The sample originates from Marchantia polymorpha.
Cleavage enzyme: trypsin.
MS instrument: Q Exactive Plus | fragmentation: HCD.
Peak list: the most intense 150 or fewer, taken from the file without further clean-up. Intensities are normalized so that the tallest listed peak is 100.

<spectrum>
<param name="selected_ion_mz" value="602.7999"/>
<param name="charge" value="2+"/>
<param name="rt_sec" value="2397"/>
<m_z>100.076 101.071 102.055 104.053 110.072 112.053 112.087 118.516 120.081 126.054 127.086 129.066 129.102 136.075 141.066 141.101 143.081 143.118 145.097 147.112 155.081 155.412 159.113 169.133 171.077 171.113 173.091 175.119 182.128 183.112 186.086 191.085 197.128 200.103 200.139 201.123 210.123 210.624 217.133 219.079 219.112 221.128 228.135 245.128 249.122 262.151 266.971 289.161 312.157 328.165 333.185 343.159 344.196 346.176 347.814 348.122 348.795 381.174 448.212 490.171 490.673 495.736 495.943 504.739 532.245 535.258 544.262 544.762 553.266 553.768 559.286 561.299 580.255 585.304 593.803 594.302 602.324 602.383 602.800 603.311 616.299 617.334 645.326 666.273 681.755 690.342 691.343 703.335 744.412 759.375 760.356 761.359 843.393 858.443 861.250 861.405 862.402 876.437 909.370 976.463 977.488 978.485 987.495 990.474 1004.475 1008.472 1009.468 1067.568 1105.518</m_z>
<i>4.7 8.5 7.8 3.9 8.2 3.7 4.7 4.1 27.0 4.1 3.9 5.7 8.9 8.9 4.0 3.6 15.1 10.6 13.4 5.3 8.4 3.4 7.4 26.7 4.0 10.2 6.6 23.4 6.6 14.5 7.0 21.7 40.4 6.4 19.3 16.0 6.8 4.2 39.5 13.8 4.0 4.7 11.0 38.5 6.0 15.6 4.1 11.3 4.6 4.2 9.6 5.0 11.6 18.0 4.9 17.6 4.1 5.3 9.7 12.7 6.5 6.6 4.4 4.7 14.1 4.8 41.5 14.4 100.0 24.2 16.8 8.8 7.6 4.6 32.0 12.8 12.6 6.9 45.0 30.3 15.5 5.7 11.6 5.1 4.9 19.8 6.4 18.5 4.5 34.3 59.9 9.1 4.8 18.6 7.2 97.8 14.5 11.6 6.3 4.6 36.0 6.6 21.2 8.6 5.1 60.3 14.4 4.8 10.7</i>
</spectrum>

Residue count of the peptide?
It contains 12 residues.

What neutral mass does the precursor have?
That works out to 1203.585 Da: (m/z − 1.00728) × 2.

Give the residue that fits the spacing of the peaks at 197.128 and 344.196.
The gap comes to 147.068. The residue that fits is phenylalanine (F), residue mass 147.068.

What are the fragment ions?
m/z 175.119: y1 +R
m/z 262.151: y2 +S
m/z 333.185: y3 +A
m/z 559.286: y5 +PE
m/z 616.299: y6 +G
m/z 703.335: y7 +S
m/z 760.356: y8 +G
m/z 861.405: y9 +T
m/z 1008.472: y10 +F
m/z 504.739: y10^2
m/z 1105.518: y11 +P
m/z 553.266: y11^2
m/z 197.128: b2 +VP
m/z 344.196: b3 +F
m/z 843.393: y9-18
m/z 495.736: y10-18^2
m/z 544.262: y11-18^2
m/z 169.133: a2
m/z 602.800: precursor^2
m/z 127.086: int. GP-28
m/z 155.081: int. GP
m/z 217.133: int. PF-28
m/z 221.128: int. FT-28
m/z 245.128: int. PF
m/z 249.122: int. FT
m/z 328.165: int. PFT-18
m/z 346.176: int. PFT
m/z 102.055: E immonium
m/z 112.087: R-17 immonium
m/z 120.081: F immonium
m/z 544.762: y11-18^2+i
m/z 553.768: y11^2+i
m/z 761.359: y8+i
m/z 862.402: y9+i
m/z 1009.468: y10+i

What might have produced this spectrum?
#1 VPFTGSGPEASR (confidence 99%)
Likely also present: SMEVNINNER (2+, m/z 603.28): b2 219.079, b3 348.122, y4 532.245, y5 645.326, y6 759.375, y7 858.443